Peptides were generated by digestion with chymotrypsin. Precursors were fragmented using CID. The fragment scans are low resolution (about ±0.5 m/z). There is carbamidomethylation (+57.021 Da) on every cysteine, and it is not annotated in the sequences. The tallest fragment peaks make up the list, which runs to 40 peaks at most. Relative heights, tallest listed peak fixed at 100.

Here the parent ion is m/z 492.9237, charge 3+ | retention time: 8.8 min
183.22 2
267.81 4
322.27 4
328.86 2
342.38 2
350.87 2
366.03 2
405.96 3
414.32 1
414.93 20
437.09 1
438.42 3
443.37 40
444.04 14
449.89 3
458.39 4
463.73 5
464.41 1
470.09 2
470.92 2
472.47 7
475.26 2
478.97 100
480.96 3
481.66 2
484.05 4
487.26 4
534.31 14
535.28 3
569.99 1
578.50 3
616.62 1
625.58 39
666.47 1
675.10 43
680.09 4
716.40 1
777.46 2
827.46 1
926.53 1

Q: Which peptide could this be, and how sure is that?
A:
1. KVSNRDSGVPDRF (prob. 0.99)

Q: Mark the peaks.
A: {"267.81": "y4^2", "322.27": "y2", "472.47": "b9^2", "487.26": "p-H2O^3", "534.31": "y4", "535.28": "y4 isotope", "578.50": "b11^2", "625.58": "y11^2", "675.10": "y12^2", "777.46": "y7"}

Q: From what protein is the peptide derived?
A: Immunoglobulin kappa variable 2-30 (IGKV2-30, P06310), residues 75 to 87.

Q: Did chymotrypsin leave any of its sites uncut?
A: Zero missed sites.

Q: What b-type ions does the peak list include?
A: b9 and b11.

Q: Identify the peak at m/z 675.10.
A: The identity of the m/z 675.10 peak is y12^2: the last 12 residues (VSNRDSGVPDRF), charge 2+.